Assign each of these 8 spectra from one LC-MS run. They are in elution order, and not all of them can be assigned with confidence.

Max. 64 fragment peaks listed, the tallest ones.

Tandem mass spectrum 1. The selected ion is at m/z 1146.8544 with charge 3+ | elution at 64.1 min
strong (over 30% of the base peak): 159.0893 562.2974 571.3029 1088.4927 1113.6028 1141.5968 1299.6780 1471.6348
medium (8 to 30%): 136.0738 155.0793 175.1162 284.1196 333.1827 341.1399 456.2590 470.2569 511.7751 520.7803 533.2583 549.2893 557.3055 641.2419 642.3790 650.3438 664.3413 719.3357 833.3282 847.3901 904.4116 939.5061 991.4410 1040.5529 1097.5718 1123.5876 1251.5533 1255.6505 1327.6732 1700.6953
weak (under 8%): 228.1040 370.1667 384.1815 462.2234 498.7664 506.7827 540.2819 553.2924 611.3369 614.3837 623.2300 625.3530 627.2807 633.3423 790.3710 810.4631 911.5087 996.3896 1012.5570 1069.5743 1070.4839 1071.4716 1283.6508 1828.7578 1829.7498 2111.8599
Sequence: [TMT6plex]-GR[Methyl]GGAPAETTWPGEGAGGDGYYPSGGAWAEASR
Est. probability: 85%
Precursor mass error: -13.1 ppm
Cleavages seen: 20 of 32
Precursor neutral mass: 3437.541 Da
Annotation:
m/z 136.0738: Imm-Y
m/z 155.0793: int(PG)
m/z 159.0893: Imm-W
m/z 175.1162: y1
m/z 284.1196: int(PGE)
m/z 333.1827: y3
m/z 341.1399: int(PGEG)
m/z 370.1667: int(PSGGA)
m/z 462.2234: y4
m/z 470.2569: b8(2+)
m/z 511.7751: b9-H2O(2+)
m/z 520.7803: b9(2+)
m/z 533.2583: y5
m/z 562.2974: b10-H2O(2+)
m/z 571.3029: b10(2+)
m/z 614.3837: a5
m/z 625.3530: b5-NH3
m/z 642.3790: b5
m/z 664.3413: b11(2+)
m/z 719.3357: y6
m/z 790.3710: y7
m/z 810.4631: b7
m/z 847.3901: y8
m/z 904.4116: y9
m/z 911.5087: a8
m/z 939.5061: b8
m/z 991.4410: y10
m/z 1012.5570: a9
m/z 1040.5529: b9
m/z 1070.4839: y11-H2O
m/z 1071.4716: y11-NH3
m/z 1088.4927: y11
m/z 1113.6028: a10
m/z 1123.5876: b10-H2O
m/z 1141.5968: b10
m/z 1251.5533: y12
m/z 1299.6780: a11
m/z 1327.6732: b11
m/z 1471.6348: y14
m/z 1700.6953: y17
m/z 1828.7578: y19
m/z 1829.7498: y19 iso1
m/z 2111.8599: y22

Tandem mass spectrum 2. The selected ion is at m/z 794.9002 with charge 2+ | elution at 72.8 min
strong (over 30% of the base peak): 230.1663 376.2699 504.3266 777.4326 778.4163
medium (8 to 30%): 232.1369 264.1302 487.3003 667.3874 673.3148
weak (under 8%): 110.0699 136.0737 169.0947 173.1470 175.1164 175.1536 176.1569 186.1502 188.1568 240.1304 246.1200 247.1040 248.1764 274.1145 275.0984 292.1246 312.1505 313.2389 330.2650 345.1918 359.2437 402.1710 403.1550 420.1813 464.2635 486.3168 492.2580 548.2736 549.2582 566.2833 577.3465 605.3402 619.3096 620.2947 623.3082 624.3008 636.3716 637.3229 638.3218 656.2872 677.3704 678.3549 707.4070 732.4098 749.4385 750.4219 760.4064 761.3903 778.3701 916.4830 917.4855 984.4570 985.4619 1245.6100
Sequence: [TMT6plex]-DFLPVDPAASN[Deamidated]GR
Est. probability: 30%
Precursor neutral mass: 1587.786 Da
Annotation:
m/z 175.1164: y1
m/z 230.1663: intact tag
m/z 232.1369: y2
m/z 345.1918: b1
m/z 464.2635: a2
m/z 492.2580: b2
m/z 577.3465: a3
m/z 605.3402: b3
m/z 656.2872: y7-NH3
m/z 673.3148: y7
m/z 916.4830: b6
m/z 984.4570: y10

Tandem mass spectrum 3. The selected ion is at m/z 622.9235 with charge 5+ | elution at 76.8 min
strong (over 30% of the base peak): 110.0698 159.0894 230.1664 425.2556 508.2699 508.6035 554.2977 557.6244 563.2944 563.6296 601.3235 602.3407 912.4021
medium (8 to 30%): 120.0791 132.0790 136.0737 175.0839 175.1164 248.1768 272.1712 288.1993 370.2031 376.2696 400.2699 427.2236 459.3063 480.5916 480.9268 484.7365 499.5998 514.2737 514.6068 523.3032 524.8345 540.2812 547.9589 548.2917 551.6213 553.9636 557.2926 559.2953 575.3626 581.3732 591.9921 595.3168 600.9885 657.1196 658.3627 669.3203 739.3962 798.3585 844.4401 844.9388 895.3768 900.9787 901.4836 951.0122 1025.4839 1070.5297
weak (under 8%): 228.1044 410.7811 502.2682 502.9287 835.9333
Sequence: [TMT6plex]-GIW[Oxidation]HNDNK[TMT6plex]TFLVWINEEDHLR
Est. probability: 90%
Precursor mass error: -10.5 ppm
Cleavages seen: 17 of 20
Precursor neutral mass: 3109.581 Da
Annotation:
m/z 110.0698: Imm-H
m/z 120.0791: Imm-F
m/z 159.0894: Imm-W
m/z 175.1164: y1
m/z 230.1664: intact tag
m/z 288.1993: y2
m/z 370.2031: b4(2+)
m/z 400.2699: b2
m/z 425.2556: y3
m/z 427.2236: b5(2+)
m/z 459.3063: int(K[TMT6plex]T)
m/z 480.5916: b8(3+)
m/z 480.9268: b8(3+) iso1
m/z 484.7365: b6(2+)
m/z 514.2737: b9(3+)
m/z 514.6068: b9(3+) iso1
m/z 540.2812: y4
m/z 563.2944: b10(3+)
m/z 563.6296: b10(3+) iso1
m/z 600.9885: b11(3+)
m/z 601.3235: b11(3+) iso1
m/z 602.3407: b3
m/z 669.3203: y5
m/z 739.3962: b4
m/z 798.3585: y6
m/z 835.9333: b10-NH3(2+)
m/z 844.4401: b10(2+)
m/z 844.9388: b10(2+) iso1
m/z 895.3768: y7-NH3
m/z 900.9787: b11(2+)
m/z 901.4836: b11(2+) iso1
m/z 912.4021: y7
m/z 1025.4839: y8

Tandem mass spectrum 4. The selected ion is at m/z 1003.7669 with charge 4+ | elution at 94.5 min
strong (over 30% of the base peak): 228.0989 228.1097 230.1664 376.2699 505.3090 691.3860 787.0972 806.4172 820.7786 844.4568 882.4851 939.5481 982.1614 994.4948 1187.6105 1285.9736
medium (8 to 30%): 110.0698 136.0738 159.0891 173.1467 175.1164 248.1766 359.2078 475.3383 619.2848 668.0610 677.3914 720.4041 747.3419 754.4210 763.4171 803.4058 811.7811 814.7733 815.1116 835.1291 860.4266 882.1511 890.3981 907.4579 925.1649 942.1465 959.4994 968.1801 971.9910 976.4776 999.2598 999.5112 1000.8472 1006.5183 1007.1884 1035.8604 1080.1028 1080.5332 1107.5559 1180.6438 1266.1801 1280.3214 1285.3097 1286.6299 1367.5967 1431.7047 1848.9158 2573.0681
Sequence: [TMT6plex]-EMEQLVLDK[TMT6plex]K[TMT6plex]QEEATALEEDSTDWEK[TMT6plex] with an M+1 precursor
Est. probability: 99%
Cleavages seen: 21 of 25
Precursor neutral mass: 4011.038 Da (M+1 peak)
Annotation:
m/z 159.0891: Imm-W
m/z 230.1664: intact tag
m/z 359.2078: b1
m/z 376.2699: y1
m/z 505.3090: y2
m/z 619.2848: b3
m/z 677.3914: b11(3+)
m/z 691.3860: y3
m/z 720.4041: b12(3+)
m/z 747.3419: b4
m/z 763.4171: b13(3+)
m/z 787.0972: b14(3+)
m/z 806.4172: y4
m/z 820.7786: b15(3+)
m/z 844.4568: b16(3+)
m/z 860.4266: b5
m/z 882.1511: b17(3+)
m/z 882.4851: b17(3+) iso1
m/z 907.4579: y5
m/z 925.1649: b18(3+)
m/z 942.1465: y18(3+)
m/z 959.4994: b6
m/z 968.1801: b19(3+)
m/z 976.4776: y6-H2O
m/z 994.4948: y6
m/z 999.2598: parent-NH3(4+)
m/z 999.5112: parent-NH3(4+) iso1
m/z 1006.5183: b20(3+)
m/z 1080.1028: b12(2+)
m/z 1107.5559: b23(3+)
m/z 1187.6105: b8
m/z 1266.1801: b16(2+)
m/z 1367.5967: y9

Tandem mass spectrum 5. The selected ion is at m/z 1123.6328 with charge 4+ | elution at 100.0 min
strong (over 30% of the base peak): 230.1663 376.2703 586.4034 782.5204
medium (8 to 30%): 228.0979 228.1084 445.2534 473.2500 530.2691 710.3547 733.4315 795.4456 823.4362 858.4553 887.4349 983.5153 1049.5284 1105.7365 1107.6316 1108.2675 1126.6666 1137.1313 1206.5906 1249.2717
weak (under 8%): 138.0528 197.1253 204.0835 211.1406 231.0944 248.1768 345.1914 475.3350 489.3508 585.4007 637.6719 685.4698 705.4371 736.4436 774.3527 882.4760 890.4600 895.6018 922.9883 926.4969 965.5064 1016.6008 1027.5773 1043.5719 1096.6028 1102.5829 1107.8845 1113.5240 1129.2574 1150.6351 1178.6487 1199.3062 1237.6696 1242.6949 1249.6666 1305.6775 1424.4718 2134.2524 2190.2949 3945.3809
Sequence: [TMT6plex]-DQGPM[Oxidation]LPEPPK[TMT6plex]N[Deamidated]QSPVVLGPIK[TMT6plex]NQDPIIPVPLK[TMT6plex] with an M+2 precursor
Est. probability: 80%
Next best: [TMT6plex]-DQGPM[Oxidation]LPEPPK[TMT6plex]NQSPVVLGPIK[TMT6plex]N[Deamidated]QDPIIPVPLK[TMT6plex] with an M+2 precursor (confidence 5%)
Precursor neutral mass: 4490.502 Da (M+2 peak)
Annotation for the leading candidate:
m/z 197.1253: int(PV)
m/z 211.1406: int(LP)
m/z 230.1663: intact tag
m/z 345.1914: b1
m/z 376.2703: y1
m/z 445.2534: a2
m/z 473.2500: b2
m/z 489.3508: y2
m/z 530.2691: b3
m/z 586.4034: y3
m/z 685.4698: y4
m/z 710.3547: b5-CH4SO
m/z 774.3527: b5
m/z 782.5204: y5
m/z 795.4456: int(PPK[TMT6plex]N[Deamidated]Q)
m/z 823.4362: b6-CH4SO
m/z 882.4760: int(PPK[TMT6plex]N[Deamidated]QS)
m/z 887.4349: b6
m/z 890.4600: b12(2+)
m/z 895.6018: y6
m/z 1049.5284: b8-CH4SO
m/z 1105.7365: y8
m/z 1113.5240: b8

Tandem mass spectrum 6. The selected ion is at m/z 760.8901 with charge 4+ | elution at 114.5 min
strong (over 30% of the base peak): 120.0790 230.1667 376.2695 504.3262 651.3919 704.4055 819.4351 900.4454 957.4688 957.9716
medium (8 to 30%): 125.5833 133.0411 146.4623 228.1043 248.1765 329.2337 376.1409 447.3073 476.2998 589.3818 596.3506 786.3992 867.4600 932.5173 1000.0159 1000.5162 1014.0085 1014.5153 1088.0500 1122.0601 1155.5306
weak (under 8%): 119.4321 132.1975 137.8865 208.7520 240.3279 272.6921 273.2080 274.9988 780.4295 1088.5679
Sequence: [TMT6plex]-VFLN[Deamidated]N[Deamidated]LC[Carbamidomethyl]PRPEIDNIFSEFGAK[TMT6plex]
Est. probability: 99%
Precursor mass error: -15.4 ppm
Cleavages seen: 16 of 21
Precursor neutral mass: 3039.531 Da
Annotation:
m/z 120.0790: Imm-F
m/z 133.0411: Imm-C(cam)
m/z 230.1667: intact tag
m/z 329.2337: b1
m/z 376.2695: y1
m/z 447.3073: y2
m/z 476.2998: b2
m/z 504.3262: y3
m/z 589.3818: b3
m/z 651.3919: y4
m/z 704.4055: b4
m/z 780.4295: y5
m/z 786.3992: b11(2+)
m/z 819.4351: b5
m/z 867.4600: y6
m/z 900.4454: b13(2+)
m/z 932.5173: b6
m/z 957.4688: b14(2+)
m/z 957.9716: b14(2+) iso1
m/z 1014.0085: b15(2+)
m/z 1014.5153: b15(2+) iso1
m/z 1122.0601: b17-H2O(2+)

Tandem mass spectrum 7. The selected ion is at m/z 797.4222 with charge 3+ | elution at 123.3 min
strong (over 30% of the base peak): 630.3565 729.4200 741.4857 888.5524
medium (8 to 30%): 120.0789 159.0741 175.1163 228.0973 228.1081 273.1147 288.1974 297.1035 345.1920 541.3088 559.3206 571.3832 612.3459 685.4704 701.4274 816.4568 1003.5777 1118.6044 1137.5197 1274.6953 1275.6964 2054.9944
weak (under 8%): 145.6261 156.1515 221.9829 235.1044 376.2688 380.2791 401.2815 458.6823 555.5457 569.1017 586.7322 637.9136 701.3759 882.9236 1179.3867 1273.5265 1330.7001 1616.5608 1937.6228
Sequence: [TMT6plex]-DLTAVSNNAGVDN[Deamidated]FGLGLLLR with an M+1 precursor
Est. probability: 35%
Next best: [TMT6plex]-DLTAVSNN[Deamidated]AGVDN[Deamidated]FGLGLLLR (confidence 30%); [TMT6plex]-DLTAVSN[Deamidated]NAGVDN[Deamidated]FGLGLLLR (confidence 20%)
Precursor neutral mass: 2389.245 Da (M+1 peak)
Annotation for the leading candidate:
m/z 120.0789: Imm-F
m/z 175.1163: y1
m/z 288.1974: y2
m/z 345.1920: b1
m/z 401.2815: y3
m/z 541.3088: b3-H2O
m/z 559.3206: b3
m/z 571.3832: y5
m/z 612.3459: b4-H2O
m/z 630.3565: b4
m/z 701.4274: a5
m/z 729.4200: b5
m/z 741.4857: y7
m/z 816.4568: b6
m/z 888.5524: y8
m/z 1003.5777: y9
m/z 1118.6044: y10
m/z 1274.6953: y12
m/z 1275.6964: y12 iso1

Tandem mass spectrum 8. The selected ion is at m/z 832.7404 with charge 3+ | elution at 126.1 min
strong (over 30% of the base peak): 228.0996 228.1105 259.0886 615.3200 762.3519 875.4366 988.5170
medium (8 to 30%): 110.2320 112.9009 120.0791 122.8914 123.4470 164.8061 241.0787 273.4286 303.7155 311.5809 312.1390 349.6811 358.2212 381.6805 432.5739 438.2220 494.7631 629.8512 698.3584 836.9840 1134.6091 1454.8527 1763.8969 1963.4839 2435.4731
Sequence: [TMT6plex]-QAADM[Oxidation]ILLDDNFASIVTGVEE
Est. probability: 60%
Precursor neutral mass: 2495.199 Da
Annotation:
m/z 120.0791: Imm-F
m/z 259.0886: y2-H2O
m/z 615.3200: b4
m/z 762.3519: b5
m/z 875.4366: b6
m/z 988.5170: b7

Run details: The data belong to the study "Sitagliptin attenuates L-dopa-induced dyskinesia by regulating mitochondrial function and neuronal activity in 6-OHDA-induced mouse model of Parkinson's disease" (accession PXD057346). Source species: Mus musculus. The sample: run type: fraction series; material: striatum; mixed conditions: vehicle + L-dopa and sitagliptin + L-dopa; fraction: fraction 09. Proteolysis: trypsin. The spectra come from Orbitrap Exploris 240, and fragmentation was by HCD.